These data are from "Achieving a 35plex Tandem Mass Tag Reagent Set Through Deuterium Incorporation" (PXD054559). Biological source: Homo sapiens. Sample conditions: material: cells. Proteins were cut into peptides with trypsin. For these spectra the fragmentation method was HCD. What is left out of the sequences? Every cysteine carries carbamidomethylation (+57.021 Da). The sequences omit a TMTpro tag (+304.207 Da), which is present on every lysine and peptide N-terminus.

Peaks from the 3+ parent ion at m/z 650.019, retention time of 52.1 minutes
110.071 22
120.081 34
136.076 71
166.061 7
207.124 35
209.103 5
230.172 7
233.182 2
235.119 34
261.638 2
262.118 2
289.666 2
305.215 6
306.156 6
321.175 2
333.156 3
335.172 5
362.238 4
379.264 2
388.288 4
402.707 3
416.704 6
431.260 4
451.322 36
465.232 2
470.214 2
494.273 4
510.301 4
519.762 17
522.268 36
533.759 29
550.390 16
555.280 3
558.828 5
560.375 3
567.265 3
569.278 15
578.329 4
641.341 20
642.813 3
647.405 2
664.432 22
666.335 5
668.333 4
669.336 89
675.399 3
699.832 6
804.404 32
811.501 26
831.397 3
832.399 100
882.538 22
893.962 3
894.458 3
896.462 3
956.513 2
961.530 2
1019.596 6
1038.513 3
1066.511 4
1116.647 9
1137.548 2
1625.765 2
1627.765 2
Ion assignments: 110.071 -> H immonium, 120.081 -> F immonium, 136.076 -> Y immonium, 207.124 -> internal-PH-CO, 209.103 -> internal-HA, 235.119 -> internal-PH, 262.118 -> internal-FN, 305.215 -> whole tag, 306.156 -> internal-PHA, 333.156 -> internal-AFN, 362.238 -> b(1), 451.322 -> y(1), 470.214 -> internal-HAFN, 494.273 -> a(2), 510.301 -> y(6)^2, 522.268 -> b(2), 533.759 -> b(6)^2, 550.390 -> y(2), 558.828 -> y(7)^2, 567.265 -> internal-PHAFN, 569.278 -> b(7)^2, 641.341 -> a(3), 642.813 -> b(8)^2, 647.405 -> y(3)-NH3, 664.432 -> y(3), 666.335 -> internal-PHAFNV, 669.336 -> b(3), 699.832 -> b(9)^2, 804.404 -> a(4), 811.501 -> y(4), 832.399 -> b(4), 882.538 -> y(5), 1019.596 -> y(6), 1038.513 -> a(6), 1066.511 -> b(6), 1116.647 -> y(7), 1137.548 -> b(7)
Putative peptide: GCFYPHAFNVK
Estimated probability: 99%
Modified residues: only the fixed ones
Theoretical neutral mass: 1947.0322 Da
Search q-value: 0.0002
Source protein: Polyribonucleotide 5'-hydroxyl-kinase Clp1 (CLP1, Q92989)
Residues: 310-320
Protein's organism: Homo sapiens
Observed mass: 1947.035 Da